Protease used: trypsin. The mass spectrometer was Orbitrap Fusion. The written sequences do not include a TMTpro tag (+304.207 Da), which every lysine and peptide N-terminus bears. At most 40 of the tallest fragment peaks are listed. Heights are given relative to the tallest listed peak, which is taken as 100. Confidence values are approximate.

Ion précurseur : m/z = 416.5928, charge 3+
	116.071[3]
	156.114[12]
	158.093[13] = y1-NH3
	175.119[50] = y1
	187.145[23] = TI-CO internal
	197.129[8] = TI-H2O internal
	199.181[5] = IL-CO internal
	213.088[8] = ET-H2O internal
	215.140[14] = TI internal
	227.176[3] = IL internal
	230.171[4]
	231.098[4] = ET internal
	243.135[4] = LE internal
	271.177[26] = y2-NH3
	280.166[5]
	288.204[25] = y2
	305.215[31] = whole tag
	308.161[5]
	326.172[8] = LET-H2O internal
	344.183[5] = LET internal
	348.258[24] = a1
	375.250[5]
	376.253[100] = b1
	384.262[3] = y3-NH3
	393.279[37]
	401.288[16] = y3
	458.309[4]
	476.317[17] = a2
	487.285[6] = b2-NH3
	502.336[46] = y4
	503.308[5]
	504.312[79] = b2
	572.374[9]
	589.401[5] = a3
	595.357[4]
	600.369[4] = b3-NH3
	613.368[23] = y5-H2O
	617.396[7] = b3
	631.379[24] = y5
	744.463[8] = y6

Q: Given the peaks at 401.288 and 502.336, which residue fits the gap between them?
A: Gap of 101.048 observed, consistent with residue mass 101.048 for threonine (T).

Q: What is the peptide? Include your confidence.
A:
1. AQLETILR [99%]

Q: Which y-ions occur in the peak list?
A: y1, y2, y3, y4, y5 and y6.

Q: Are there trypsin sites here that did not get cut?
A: None were missed.